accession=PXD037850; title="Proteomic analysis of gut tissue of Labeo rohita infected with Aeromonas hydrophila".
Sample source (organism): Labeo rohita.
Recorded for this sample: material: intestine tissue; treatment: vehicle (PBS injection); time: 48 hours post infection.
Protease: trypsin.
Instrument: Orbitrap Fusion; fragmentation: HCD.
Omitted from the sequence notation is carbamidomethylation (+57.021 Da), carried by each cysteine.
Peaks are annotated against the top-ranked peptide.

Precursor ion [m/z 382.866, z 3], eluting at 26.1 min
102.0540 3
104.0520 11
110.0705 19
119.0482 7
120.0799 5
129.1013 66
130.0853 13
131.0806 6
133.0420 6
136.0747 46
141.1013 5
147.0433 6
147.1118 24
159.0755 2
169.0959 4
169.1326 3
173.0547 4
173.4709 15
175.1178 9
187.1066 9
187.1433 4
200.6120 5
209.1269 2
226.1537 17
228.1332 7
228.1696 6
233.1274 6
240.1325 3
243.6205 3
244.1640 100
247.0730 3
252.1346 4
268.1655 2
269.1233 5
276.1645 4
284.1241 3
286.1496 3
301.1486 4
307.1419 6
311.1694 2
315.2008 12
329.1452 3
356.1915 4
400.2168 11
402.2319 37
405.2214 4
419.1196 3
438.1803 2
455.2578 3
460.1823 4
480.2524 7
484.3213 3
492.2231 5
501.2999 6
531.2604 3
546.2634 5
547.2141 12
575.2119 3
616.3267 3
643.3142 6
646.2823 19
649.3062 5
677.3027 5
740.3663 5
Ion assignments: 244.1640 y2; 129.1013 y1-H2O; 402.2319 y4; 147.1118 y1; 646.2823 b6; 226.1537 y2-H2O; 130.0853 y1-NH3; 315.2008 y3; 400.2168 b4; 104.0520 immonium M; 187.1066 internal VS; 307.1419 y9³⁺; 228.1696 b2; 501.2999 y5; 131.0806 internal SA-CO; 492.2231 b10-NH3²⁺; 141.1013 internal AP-CO; 200.6120 b4²⁺; 169.0959 internal AP; 301.1486 internal KGD; 173.0547 internal GD; 616.3267 y6; 419.1196 internal GDMD; 247.0730 internal DM; 531.2604 b5; 268.1655 b3-NH3; 159.0755 internal SA
Ranked matches:
- VKGDMDVSAPK - near certain
Matched intensity: 62% | Bond coverage: 8 of 10 | Neutral mass: 1145.576 Da